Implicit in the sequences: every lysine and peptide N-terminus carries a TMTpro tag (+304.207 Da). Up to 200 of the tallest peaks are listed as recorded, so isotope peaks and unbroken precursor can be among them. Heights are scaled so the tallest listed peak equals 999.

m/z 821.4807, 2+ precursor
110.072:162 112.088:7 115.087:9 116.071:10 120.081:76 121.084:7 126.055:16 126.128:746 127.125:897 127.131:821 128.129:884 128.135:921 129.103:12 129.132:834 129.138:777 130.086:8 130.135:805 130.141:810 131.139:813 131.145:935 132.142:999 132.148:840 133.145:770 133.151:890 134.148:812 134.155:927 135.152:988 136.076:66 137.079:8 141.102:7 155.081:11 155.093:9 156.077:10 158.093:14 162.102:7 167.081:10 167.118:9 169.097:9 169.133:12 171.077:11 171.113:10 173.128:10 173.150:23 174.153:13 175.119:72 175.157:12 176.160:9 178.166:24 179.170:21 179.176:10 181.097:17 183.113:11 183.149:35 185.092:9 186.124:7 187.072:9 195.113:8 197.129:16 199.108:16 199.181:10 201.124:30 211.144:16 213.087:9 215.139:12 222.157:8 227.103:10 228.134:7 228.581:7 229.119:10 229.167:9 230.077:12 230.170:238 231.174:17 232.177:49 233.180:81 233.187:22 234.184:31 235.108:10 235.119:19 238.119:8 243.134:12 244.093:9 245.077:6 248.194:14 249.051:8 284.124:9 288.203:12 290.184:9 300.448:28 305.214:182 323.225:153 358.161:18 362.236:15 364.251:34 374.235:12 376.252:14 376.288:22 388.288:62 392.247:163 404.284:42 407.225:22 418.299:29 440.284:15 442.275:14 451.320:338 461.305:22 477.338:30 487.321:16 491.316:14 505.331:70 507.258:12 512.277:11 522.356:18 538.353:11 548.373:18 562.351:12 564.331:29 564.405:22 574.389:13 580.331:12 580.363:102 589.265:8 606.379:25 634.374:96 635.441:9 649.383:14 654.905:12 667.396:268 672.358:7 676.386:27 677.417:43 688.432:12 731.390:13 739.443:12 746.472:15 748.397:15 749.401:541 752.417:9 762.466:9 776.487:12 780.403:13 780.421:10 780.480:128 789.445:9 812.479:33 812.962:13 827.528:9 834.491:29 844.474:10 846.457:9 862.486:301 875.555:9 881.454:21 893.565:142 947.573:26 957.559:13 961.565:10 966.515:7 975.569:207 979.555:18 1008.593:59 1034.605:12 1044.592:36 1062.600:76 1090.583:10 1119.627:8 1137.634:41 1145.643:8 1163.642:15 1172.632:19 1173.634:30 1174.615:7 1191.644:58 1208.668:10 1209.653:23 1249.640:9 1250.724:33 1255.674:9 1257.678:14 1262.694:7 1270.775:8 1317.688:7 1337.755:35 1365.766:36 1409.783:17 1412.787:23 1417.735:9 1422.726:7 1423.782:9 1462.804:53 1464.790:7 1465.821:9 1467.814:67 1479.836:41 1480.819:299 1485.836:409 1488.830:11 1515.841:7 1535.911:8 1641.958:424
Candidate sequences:
#1 SLEDLLSEK | 0.99
PTMs: only the fixed ones
Elemental formula: C60[13C]14H126N12[15N]4O24
Calculated mass: 1640.9482 Da
Explained intensity: 85%
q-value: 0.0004
Source protein: Microtubule-associated tumor suppressor 1 (MTUS1, Q9ULD2)
Location: 1083-1091
Organism: Homo sapiens
Stretches of unproven order: none
Fragment matches: y1 = 451.320, y2 = 580.363, y3 = 667.396, y4 = 780.480, y5 = 893.565, y6 = 1008.593, y7 = 1137.634, y8 = 1250.724, b1 = 392.247, b2 = 505.331, b3 = 634.374, b4 = 749.401, b5 = 862.486, b6 = 975.569, b7 = 1062.600, b8 = 1191.644, y2-18 = 562.351, y3-18 = 649.383, y4-18 = 762.466, y5-18 = 875.555, y7-18 = 1119.627, b2-18 = 487.321, b4-18 = 731.390, b5-18 = 844.474, b6-18 = 957.559, b7-18 = 1044.592, b8-18 = 1173.634, a1 = 364.251, a2 = 477.338, a3 = 606.379, a5 = 834.491, a6 = 947.573, a7 = 1034.605, a8 = 1163.642, precursor-18^2 = 812.479, precursor-17^2 = 812.962, precursor = 1641.958, int(LS-28) = 173.128, int(LS-18) = 183.113, int(LS) = 201.124, int(LE-28) = 215.139, int(DL) = 229.119, int(LE) = 243.134, int(ED) = 245.077, int(LED) = 358.161, cleaved tag = 305.214, tag reporter = 126.128, tag reporter = 127.125, tag reporter = 127.131, tag reporter = 128.129, tag reporter = 128.135, tag reporter = 129.132, tag reporter = 129.138, tag reporter = 130.135, tag reporter = 130.141, tag reporter = 131.139, tag reporter = 131.145, tag reporter = 132.142, tag reporter = 132.148, tag reporter = 133.145, tag reporter = 133.151, tag reporter = 134.148, tag reporter = 134.155, tag reporter = 135.152

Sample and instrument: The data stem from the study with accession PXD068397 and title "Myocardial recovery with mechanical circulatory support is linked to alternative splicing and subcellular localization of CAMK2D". The sample derives from Homo sapiens. For digestion, trypsin was used. Source instrument: Q Exactive HF-X. Peaks come from MaxQuant's processed lists, in which most multiply charged fragments are given as 1+.